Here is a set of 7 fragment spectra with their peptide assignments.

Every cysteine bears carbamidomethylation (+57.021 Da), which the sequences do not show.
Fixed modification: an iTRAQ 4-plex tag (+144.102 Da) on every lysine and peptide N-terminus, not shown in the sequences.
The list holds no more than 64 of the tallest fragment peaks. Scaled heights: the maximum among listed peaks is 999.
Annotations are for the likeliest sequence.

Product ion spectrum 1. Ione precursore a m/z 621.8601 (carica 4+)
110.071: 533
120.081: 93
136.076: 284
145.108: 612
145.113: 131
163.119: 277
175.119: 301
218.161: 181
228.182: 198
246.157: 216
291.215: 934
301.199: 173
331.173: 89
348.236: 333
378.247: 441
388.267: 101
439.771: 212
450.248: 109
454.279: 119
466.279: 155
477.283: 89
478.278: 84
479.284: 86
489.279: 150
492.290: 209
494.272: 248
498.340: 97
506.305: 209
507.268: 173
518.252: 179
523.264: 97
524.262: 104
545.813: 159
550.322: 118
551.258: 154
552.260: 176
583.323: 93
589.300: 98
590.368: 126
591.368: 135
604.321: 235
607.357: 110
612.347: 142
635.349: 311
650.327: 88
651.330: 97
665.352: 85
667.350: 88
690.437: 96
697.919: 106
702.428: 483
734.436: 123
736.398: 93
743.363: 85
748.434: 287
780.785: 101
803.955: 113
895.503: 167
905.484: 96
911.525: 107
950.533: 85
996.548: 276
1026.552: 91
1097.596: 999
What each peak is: 291.215 [y1 +K], 492.290 [y3 +SN], 702.428 [y5 +PL], 697.919 [y10 2+], 803.955 [y12 2+ +PD], 507.268 [b3 +YAQ], 439.771 [b5 2+ +VK], 545.813 [b7 2+ +PD], 136.076 [Imm-Y], 145.108 [whole tag]
Hits:
* YAQVKPDGTYVKPLSNK (confidence 90%)
Molecular formula: C103[13C]12H186N26[15N]4O30
Calculated monoisotopic mass: 2483.4235 Da
Mass error: -4.9 ppm

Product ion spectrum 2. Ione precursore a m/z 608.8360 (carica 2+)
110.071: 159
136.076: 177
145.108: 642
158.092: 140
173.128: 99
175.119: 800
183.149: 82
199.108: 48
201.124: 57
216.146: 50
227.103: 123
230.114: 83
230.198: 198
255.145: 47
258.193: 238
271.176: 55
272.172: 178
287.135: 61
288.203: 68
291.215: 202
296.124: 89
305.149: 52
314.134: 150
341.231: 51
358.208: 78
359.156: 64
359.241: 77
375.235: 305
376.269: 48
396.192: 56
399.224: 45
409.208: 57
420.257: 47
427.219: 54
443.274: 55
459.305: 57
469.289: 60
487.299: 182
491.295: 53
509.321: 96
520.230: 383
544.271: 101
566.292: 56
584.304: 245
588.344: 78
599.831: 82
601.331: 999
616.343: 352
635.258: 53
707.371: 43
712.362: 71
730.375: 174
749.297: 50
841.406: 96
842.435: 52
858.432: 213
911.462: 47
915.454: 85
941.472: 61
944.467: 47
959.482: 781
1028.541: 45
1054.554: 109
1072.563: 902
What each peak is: 175.119 [y1 +R], 288.203 [y2 +I], 375.235 [y3 +S], 601.331 [y5 +PE], 730.375 [y6 +E], 858.432 [y7 +Q], 959.482 [y8 +T], 258.193 [b1 +L], 359.241 [b2 +T], 487.299 [b3 +Q], 616.343 [b4 +E], 842.435 [b6 +PE], 158.092 [y1-NH3], 271.176 [y2-NH3], 358.208 [y3-NH3], 584.304 [y5-NH3], 712.362 [y6-H2O], 841.406 [y7-NH3], 941.472 [y8-H2O], 341.231 [b2-H2O], 469.289 [b3-H2O], 911.462 [b7-H2O], 230.198 [a1], 459.305 [a3], 588.344 [a4], 599.831 [precursor-H2O 2+], 173.128 [int SI-CO], 199.108 [int EP-CO], 201.124 [int SI], 227.103 [int EP], 230.114 [int TQ], 296.124 [int PES-H2O], 314.134 [int PES], 359.156 [int TQE], 427.219 [int PESI], 145.108 [whole tag]
Hits:
* LTQEPESIR (confidence 99%)
Molecular formula: C49[13C]3H89N14[15N]O18
Calculated monoisotopic mass: 1215.6581 Da
Mass error: -0.5 ppm
Protein: Clathrin light chain B (Cltb, Q6IRU5)
Protein's organism: Mus musculus

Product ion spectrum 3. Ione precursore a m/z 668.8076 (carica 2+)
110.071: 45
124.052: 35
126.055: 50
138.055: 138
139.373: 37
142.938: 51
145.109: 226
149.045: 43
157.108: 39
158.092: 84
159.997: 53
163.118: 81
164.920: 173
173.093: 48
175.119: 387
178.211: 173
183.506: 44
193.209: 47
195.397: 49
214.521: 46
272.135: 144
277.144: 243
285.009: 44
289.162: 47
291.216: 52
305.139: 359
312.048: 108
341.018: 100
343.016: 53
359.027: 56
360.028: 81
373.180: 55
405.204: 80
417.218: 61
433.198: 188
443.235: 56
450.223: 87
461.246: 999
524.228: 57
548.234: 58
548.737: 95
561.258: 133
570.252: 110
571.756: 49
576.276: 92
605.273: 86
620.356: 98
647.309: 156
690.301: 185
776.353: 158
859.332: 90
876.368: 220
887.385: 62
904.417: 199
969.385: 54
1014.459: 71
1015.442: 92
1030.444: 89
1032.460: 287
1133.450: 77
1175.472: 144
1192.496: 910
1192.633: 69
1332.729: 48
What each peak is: 175.119 [y1 +R], 289.162 [y2 +N], 461.246 [y4 +AT], 576.276 [y5 +D], 647.309 [y6 +A], 776.353 [y7 +E], 904.417 [y8 +Q], 1032.460 [y9 +Q], 305.139 [b1 +C], 433.198 [b2 +Q], 561.258 [b3 +Q], 690.301 [b4 +E], 876.368 [b6 +AD], 157.108 [y1-H2O], 158.092 [y1-NH3], 272.135 [y2-NH3], 373.180 [y3-NH3], 443.235 [y4-H2O], 887.385 [y8-NH3], 1014.459 [y9-H2O], 1015.442 [y9-NH3], 859.332 [b6-NH3], 1030.444 [b8-H2O], 277.144 [a1], 405.204 [a2], 173.093 [int AT], 145.109 [whole tag]
Hits:
* CQQEADATNR (confidence 99%)
Molecular formula: C48[13C]3H85N18[15N]O21S
Calculated monoisotopic mass: 1335.5959 Da
Mass error: +3.5 ppm
Protein: Dynein axonemal heavy chain 17 (Dnah17, Q69Z23)
Protein's organism: Mus musculus

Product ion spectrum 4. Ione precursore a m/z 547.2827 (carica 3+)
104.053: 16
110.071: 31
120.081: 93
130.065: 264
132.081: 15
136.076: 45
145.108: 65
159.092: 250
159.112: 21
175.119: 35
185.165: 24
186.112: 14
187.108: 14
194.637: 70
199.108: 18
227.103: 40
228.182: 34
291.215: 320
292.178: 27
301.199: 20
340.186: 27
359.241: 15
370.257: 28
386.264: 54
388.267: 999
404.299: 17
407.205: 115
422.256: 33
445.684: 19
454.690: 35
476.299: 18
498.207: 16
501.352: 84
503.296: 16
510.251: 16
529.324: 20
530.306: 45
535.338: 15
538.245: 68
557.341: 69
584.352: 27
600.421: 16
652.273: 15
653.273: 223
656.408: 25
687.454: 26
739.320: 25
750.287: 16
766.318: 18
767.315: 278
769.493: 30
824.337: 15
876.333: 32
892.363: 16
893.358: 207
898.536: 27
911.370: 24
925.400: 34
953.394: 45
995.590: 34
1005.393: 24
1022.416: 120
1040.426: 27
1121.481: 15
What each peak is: 291.215 [y1 +K], 388.267 [y2 +P], 194.637 [y2 2+], 501.352 [y3 +I], 600.421 [y4 +V], 687.454 [y5 +S], 292.178 [b1 +F], 407.205 [b2 +D], 538.245 [b3 +M], 653.273 [b4 +D], 767.315 [b5 +N], 953.394 [b6 +W], 1040.426 [b7 +S], 370.257 [y2-H2O], 750.287 [b5-NH3], 1022.416 [b7-H2O], 1121.481 [b8-H2O], 510.251 [a3], 739.320 [a5], 925.400 [a6], 159.112 [int SV-CO], 187.108 [int SV], 104.053 [Imm-M], 120.081 [Imm-F], 159.092 [Imm-W], 145.108 [whole tag]
Hits:
* FDMDNWSVIPK (confidence 99%)
Molecular formula: C70[13C]6H114N16[15N]2O20S
Calculated monoisotopic mass: 1638.8319 Da
Mass error: -3.5 ppm
Protein: Beta-galactosidase-1-like protein 2 (Glb1l2, Q3UPY5)
Protein's organism: Mus musculus

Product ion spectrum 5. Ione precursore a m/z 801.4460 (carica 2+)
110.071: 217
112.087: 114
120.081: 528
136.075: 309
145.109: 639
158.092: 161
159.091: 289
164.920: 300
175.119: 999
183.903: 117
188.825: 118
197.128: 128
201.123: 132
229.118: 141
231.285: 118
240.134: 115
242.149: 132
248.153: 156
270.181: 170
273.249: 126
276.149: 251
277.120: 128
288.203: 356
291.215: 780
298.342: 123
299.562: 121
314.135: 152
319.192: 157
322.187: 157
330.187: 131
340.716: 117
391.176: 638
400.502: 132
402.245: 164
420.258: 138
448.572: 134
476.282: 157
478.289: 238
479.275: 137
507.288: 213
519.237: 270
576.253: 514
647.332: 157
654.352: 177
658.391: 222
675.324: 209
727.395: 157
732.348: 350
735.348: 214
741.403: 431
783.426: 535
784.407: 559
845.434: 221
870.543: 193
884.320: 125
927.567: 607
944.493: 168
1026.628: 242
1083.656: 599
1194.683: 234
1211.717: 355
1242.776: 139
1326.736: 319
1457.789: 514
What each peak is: 175.119 [y1 +R], 288.203 [y2 +L], 658.391 [y5 +LQE], 870.543 [y7 +LV], 927.567 [y8 +G], 1026.628 [y9 +V], 1083.656 [y10 +G], 1211.717 [y11 +Q], 1326.736 [y12 +D], 276.149 [b1 +M], 391.176 [b2 +D], 519.237 [b3 +Q], 576.253 [b4 +G], 675.324 [b5 +V], 732.348 [b6 +G], 845.434 [b7 +L], 944.493 [b8 +V], 158.092 [y1-NH3], 1194.683 [y11-NH3], 248.153 [a1], 647.332 [a5], 242.149 [int LQ], 270.181 [int VGL], 112.087 [Imm-R-NH3], 145.109 [whole tag]
Hits:
* MDQGVGLVLQELR (confidence 99%)
Molecular formula: C66[13C]3H120N19[15N]O21S
Calculated monoisotopic mass: 1600.8729 Da
Mass error: +2.9 ppm
Protein: N-sulfoglucosamine sulfohydrolase (Sgsh, Q9JHK6)
Protein's organism: Mus musculus

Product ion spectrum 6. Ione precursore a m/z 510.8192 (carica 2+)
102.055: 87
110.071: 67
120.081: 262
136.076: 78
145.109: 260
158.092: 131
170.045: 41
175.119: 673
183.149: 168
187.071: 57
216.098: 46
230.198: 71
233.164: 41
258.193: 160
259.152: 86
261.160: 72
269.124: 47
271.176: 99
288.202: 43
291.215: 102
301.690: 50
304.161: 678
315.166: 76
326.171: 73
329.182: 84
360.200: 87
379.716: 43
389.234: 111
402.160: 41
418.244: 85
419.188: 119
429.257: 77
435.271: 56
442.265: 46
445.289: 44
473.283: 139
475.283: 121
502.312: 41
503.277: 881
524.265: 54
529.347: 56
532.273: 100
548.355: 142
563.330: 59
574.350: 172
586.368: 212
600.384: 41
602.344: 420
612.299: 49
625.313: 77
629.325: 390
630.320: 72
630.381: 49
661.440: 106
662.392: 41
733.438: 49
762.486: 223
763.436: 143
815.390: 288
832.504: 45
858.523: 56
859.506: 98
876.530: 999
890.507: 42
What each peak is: 175.119 [y1 +R], 288.202 [y2 +L], 435.271 [y3 +F], 548.355 [y4 +L], 661.440 [y5 +I], 762.486 [y6 +T], 259.152 [b1 +N], 360.200 [b2 +T], 473.283 [b3 +I], 586.368 [b4 +L], 733.438 [b5 +F], 158.092 [y1-NH3], 271.176 [y2-NH3], 418.244 [y3-NH3], 445.289 [a3], 120.081 [Imm-F], 145.109 [whole tag]
Hits:
* NTILFLR (confidence 90%)
* NTLIFIR (confidence 5%)
Molecular formula: C45[13C]3H81N12[15N]O11
Calculated monoisotopic mass: 1019.6250 Da
Mass error: -1.1 ppm

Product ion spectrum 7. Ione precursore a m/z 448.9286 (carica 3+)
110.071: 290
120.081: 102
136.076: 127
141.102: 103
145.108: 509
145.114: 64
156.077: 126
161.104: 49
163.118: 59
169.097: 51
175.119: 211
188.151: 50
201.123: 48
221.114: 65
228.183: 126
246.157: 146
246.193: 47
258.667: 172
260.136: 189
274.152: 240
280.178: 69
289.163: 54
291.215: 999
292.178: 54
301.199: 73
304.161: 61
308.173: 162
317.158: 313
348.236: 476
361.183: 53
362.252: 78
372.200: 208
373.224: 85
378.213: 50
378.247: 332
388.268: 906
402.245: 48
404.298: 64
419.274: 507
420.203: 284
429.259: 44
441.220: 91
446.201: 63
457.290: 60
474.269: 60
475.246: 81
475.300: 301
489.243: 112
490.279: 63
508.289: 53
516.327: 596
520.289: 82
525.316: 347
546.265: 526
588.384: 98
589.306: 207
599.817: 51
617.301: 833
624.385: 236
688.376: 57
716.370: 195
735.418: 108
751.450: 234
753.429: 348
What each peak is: 291.215 [y1 +K], 348.236 [y2 +G], 419.274 [y3 +A], 516.327 [y4 +P], 258.667 [y4 2+], 260.136 [b1 +D], 361.183 [b2 +T], 489.243 [b3 +Q], 546.265 [b4 +G], 617.301 [b5 +A], 716.370 [b6 +V], 402.245 [y3-NH3], 589.306 [a5], 688.376 [a6], 145.108 [whole tag]
Hits:
* DTQGAVIPAGK (confidence 99%)
Molecular formula: C53[13C]6H101N15[15N]2O18
Calculated monoisotopic mass: 1343.7652 Da
Mass error: -0.9 ppm

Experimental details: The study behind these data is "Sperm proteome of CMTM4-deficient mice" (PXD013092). The sample derives from Mus musculus. The sample: material: sperm; itraq mix: Cmtm4 knockout and wild type. Proteolysis: trypsin. MS instrument: Q Exactive.